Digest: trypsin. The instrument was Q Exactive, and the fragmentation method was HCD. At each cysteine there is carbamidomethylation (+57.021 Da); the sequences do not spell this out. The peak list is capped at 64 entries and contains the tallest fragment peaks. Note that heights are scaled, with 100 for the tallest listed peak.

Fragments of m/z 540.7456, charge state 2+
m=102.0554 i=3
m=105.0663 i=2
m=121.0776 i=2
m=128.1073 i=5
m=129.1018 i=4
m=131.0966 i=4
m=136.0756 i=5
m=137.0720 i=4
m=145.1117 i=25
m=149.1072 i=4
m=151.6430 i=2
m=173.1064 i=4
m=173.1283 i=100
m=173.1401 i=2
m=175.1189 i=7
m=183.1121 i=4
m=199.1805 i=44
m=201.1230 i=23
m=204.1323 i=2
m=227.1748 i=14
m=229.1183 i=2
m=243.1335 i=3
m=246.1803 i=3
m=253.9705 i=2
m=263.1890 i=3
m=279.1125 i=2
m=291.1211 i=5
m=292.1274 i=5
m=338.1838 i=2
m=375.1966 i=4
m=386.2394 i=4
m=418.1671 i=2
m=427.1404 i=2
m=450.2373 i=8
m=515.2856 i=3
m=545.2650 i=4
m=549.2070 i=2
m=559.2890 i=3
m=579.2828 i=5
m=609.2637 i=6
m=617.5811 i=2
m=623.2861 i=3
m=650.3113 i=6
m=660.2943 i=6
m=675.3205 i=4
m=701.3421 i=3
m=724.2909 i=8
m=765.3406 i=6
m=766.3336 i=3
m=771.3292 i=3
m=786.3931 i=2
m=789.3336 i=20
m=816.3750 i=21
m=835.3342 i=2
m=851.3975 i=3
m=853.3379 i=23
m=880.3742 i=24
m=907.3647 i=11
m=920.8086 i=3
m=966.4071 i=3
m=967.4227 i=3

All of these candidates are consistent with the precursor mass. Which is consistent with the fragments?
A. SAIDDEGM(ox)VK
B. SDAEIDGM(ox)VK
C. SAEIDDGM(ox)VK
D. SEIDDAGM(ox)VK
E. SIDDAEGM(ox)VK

The answer is E, SIDDAEGM(ox)VK. In terms of matched b and y ions, the counts are 3 for A, 2 for B, 2 for C, 2 for D and 7 for E.

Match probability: 99%
Fragment annotation: a2 = 173.1283, y8 = 880.3742, b2 = 201.1230, y8-CH4SO = 816.3750, y4 = 450.2373, y6 = 650.3113, y7 = 765.3406, y5 = 579.2828, y4-CH4SO = 386.2394, y1-H2O = 129.1018, b2-H2O = 183.1121, y7-CH4SO = 701.3421, y2 = 246.1803, imm. E = 102.0554
Apparently also in the isolation window: LLEDSM(ox)AER/2 at m/z 540.26, with y1 = 175.1189, b2 = 227.1748, y3 = 375.1966, y5 = 609.2637, y6 = 724.2909, y7 = 853.3379